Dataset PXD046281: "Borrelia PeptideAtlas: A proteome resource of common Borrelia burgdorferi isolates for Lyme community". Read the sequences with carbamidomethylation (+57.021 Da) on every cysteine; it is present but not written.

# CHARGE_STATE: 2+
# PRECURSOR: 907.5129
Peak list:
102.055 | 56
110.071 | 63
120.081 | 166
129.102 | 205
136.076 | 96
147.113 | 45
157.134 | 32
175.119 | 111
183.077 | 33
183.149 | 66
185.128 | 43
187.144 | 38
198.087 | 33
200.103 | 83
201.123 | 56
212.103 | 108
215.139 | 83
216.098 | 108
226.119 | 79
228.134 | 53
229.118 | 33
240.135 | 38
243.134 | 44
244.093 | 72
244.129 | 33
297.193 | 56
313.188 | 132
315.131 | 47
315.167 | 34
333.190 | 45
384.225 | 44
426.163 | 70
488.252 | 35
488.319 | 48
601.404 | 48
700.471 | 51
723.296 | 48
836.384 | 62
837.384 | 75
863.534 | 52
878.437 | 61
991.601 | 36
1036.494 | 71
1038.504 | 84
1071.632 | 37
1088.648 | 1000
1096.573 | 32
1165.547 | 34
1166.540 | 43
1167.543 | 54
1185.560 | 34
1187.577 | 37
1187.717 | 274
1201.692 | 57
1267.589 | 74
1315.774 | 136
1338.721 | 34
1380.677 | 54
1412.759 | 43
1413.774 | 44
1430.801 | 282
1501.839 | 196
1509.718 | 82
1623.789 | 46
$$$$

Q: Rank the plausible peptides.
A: IAQAN[Deamidated]QVPQYVLSLLR (prob. 0.99)

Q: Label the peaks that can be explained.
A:
| m/z | ion |
|---|---|
| 136.076 | Imm-Y |
| 157.134 | a2 |
| 175.119 | y1 |
| 185.128 | b2 |
| 200.103 | internal-AQ |
| 201.123 | internal-LS |
| 216.098 | internal-N[Deamidated]Q-CO |
| 226.119 | internal-PQ |
| 228.134 | internal-QV |
| 244.093 | internal-N[Deamidated]Q |
| 313.188 | b3 |
| 315.131 | internal-QAN[Deamidated] |
| 384.225 | b4 |
| 488.252 | internal-VPQY |
| 488.319 | y4 |
| 601.404 | y5 |
| 700.471 | y6 |
| 863.534 | y7 |
| 991.601 | y8 |
| 1088.648 | y9 |
| 1187.717 | y10 |
| 1315.774 | y11 |
| 1430.801 | y12 |
| 1501.839 | y13 |

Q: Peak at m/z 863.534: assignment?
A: m/z 863.534 is labelled y7, which refers to the last 7 residues (YVLSLLR), charge 1+.

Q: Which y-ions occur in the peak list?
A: y1, y4, y5, y6, y7, y8, y9, y10, y11, y12 and y13.